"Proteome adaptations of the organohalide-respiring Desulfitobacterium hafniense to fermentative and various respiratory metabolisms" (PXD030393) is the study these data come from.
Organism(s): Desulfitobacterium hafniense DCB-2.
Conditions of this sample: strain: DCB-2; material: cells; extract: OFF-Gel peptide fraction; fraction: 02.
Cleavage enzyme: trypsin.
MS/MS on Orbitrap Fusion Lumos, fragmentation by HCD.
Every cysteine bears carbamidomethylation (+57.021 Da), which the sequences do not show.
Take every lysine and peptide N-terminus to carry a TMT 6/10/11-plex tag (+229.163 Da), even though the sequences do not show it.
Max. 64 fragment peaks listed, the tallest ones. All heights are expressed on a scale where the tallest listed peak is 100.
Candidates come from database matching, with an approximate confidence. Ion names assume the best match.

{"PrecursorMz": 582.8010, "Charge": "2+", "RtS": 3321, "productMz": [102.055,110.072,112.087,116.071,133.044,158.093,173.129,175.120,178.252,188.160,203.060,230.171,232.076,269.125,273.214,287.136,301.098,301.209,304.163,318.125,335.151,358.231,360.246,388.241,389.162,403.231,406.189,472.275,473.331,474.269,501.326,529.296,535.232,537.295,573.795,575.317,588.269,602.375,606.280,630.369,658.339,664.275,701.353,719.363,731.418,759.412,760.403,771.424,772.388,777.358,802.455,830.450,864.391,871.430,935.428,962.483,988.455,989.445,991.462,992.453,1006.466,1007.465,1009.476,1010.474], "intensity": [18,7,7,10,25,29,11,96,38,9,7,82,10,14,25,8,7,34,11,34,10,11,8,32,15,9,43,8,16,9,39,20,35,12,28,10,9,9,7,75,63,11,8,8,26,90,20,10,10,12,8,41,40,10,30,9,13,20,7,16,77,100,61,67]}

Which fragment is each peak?
y1 +R 175.120, y2 +C 335.151, y3 +A 406.189, y4 +E 535.232, y5 +E 664.275, y6 +L 777.358, y7 +S 864.391, b1 +A 301.209, b2 +S 388.241, b3 +L 501.326, b4 +E 630.369, b5 +E 759.412, b6 +A 830.450, y1-NH3 158.093, y2-NH3 318.125, y3-NH3 389.162, a1 273.214, a2 360.246, a3 473.331, a4 602.375, a5 731.418, a6 802.455, parent-H2O(2+) 573.795, AC internal 232.076, immonium E 102.055, immonium R-NH3 112.087, immonium C(cam) 133.044, cleaved tag 230.171

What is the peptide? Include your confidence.
ASLEEACR, near certain, 99%

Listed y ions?
y1, y2, y3, y4, y5, y6 and y7.

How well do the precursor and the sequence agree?
Theoretical m/z 582.7977; mass error +5.7 ppm.

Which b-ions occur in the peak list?
b1, b2, b3, b4, b5 and b6.